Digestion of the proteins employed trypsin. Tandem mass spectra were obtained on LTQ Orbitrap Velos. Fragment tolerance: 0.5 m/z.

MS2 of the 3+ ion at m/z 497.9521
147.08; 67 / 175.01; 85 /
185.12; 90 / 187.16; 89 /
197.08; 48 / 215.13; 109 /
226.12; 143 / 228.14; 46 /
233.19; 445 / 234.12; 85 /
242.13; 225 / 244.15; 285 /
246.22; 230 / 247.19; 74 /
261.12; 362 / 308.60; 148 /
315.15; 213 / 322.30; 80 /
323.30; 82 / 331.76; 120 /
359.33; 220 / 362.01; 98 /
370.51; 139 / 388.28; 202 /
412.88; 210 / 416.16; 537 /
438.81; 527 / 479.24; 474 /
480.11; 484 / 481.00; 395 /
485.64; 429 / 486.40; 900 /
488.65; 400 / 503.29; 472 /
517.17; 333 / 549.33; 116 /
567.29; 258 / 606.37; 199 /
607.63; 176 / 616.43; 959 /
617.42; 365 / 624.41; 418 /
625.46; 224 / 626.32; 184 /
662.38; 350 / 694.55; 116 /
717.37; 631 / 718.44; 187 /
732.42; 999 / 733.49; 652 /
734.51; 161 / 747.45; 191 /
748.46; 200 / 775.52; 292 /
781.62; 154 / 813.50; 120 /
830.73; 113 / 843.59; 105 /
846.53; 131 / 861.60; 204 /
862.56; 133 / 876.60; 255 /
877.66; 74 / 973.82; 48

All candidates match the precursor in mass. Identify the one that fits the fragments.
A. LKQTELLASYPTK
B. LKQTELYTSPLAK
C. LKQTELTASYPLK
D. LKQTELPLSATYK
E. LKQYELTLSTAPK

Option: E; peptide: LKQYELTLSTAPK. Ion matches (b and y): 4 for A, 9 for B, 8 for C, 4 for D and 21 for E.

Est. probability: 99%
Ions assigned: {"147.08": "y1", "244.15": "y2", "315.15": "y3", "416.16": "y4", "503.29": "y5", "616.43": "y6", "308.60": "y6^2", "717.37": "y7", "359.33": "y7^2", "480.11": "y9^2", "242.13": "b2", "662.38": "b5", "331.76": "b5^2", "775.52": "b6", "388.28": "b6^2", "876.60": "b7", "438.81": "b7^2", "226.12": "y2-H2O", "617.42": "y6 isotope", "718.44": "y7 isotope", "877.66": "b7 isotope"}